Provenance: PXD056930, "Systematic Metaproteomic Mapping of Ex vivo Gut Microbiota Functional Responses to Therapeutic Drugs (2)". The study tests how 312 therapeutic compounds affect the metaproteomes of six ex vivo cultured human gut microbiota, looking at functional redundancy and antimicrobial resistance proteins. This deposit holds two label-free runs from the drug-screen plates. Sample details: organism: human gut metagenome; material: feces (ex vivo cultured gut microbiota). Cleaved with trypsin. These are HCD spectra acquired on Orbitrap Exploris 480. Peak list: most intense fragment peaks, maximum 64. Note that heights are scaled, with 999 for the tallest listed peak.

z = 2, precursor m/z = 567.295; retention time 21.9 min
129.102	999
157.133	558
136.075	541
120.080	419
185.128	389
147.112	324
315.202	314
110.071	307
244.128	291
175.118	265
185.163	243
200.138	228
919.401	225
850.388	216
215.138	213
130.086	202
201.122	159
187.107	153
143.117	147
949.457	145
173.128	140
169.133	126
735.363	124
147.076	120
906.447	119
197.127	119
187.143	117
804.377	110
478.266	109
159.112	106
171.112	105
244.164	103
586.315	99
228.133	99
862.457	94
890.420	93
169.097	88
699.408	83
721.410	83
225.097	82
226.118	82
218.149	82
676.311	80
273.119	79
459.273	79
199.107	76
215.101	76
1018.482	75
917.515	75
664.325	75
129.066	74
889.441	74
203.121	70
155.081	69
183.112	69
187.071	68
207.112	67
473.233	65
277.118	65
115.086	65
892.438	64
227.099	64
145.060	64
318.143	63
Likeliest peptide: ALVDAGEYPAK [almost certain, 99%]
Modified residues: none
Chemical formula: C51H80N12O17
Monoisotopic mass: 1132.5764 Da
Intensity explained: 44%
Cleavages seen: 8 of 10
Neutral mass: 1132.575 Da
Specificity: one end was not made by the enzyme
Order taken from the database: A1-L2, G6-E7
Peak assignments: 129.10: y1-H2O+; 130.09: y1-NH3+; 136.08: Imm-Y; 147.11: y1+; 157.13: a2+; 185.13: b2+; 200.14: y2-H2O+; 201.12: y2-NH3+; 218.15: y2+; 315.20: y3+; 478.27: y4+; 664.33: y6+; 735.36: y7+; 850.39: y8+; 949.46: y9+